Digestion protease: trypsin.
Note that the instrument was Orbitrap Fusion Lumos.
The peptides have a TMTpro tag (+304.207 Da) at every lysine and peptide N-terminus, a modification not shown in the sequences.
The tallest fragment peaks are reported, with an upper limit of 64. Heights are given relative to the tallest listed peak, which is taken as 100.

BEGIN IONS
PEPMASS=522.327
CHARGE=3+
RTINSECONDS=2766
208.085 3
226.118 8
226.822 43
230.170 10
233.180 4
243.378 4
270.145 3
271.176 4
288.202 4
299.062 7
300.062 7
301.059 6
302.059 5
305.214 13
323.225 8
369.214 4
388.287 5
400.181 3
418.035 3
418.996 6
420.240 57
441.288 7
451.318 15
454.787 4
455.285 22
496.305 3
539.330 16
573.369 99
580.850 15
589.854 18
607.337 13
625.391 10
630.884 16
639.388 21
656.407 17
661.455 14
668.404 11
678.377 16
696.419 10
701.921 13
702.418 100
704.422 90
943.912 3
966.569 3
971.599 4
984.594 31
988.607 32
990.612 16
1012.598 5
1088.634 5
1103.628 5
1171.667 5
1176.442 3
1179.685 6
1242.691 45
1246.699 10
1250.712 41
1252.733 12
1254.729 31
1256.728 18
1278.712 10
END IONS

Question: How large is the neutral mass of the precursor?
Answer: The expression (m/z − 1.00728) × 3 evaluates to 1563.959 Da.

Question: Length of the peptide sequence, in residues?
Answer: Number of residues: 9.

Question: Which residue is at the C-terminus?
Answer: Arginine, i.e. R.

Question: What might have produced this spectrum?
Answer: N[+0.9840]GKPATVLR - probable, 95%

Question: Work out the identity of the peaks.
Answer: {"288.202": "y2", "656.407": "y6", "573.369": "y8++", "420.240": "b1", "455.285": "b3++", "539.330": "b5++", "589.854": "b6++", "639.388": "b7++", "271.176": "y2-NH3", "988.607": "b4-H2O", "580.850": "b6-H2O++", "270.145": "int(PAT)", "369.214": "int(PATV)", "305.214": "cleaved tag"}

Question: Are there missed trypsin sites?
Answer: No.